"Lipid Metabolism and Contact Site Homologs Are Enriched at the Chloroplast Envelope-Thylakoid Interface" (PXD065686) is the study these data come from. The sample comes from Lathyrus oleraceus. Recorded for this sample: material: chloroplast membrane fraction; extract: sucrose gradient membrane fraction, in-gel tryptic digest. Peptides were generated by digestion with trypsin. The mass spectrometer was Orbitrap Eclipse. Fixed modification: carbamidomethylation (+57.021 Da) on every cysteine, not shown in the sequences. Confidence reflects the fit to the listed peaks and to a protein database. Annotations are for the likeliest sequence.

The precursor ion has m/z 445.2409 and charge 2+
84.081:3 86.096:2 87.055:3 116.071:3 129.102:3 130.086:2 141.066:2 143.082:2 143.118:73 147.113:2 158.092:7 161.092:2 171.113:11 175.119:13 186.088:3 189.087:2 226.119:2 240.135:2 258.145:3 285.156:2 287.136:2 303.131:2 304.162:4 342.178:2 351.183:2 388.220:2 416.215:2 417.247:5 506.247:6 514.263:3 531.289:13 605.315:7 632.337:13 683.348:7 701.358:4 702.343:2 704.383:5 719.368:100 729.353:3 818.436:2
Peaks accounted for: y1 +R at 175.119, y2 +E at 304.162, y3 +I at 417.247, y4 +N at 531.289, y5 +T at 632.337, y6 +S at 719.368, y7 +V at 818.436, b2 +AV at 171.113, b3 +S at 258.145, y1-NH3 at 158.092, y2-NH3 at 287.136, y4-NH3 at 514.263, y6-H2O at 701.358, y6-NH3 at 702.343, y6-H2O²⁺ at 351.183, b3-H2O at 240.135, a2 at 143.118, internal-ST-CO at 161.092, internal-ST at 189.087, internal-STN at 303.131, internal-STNI at 416.215, immonium L/I at 86.096, immonium N at 87.055
Suggested sequence: AVSTNIER (99%)
Chemical formula: C36H64N12O14
Calculated monoisotopic mass: 888.4665 Da
Share of listed intensity explained: 83%
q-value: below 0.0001
Organism: Pisum sativum
Measured neutral mass: 888.467 Da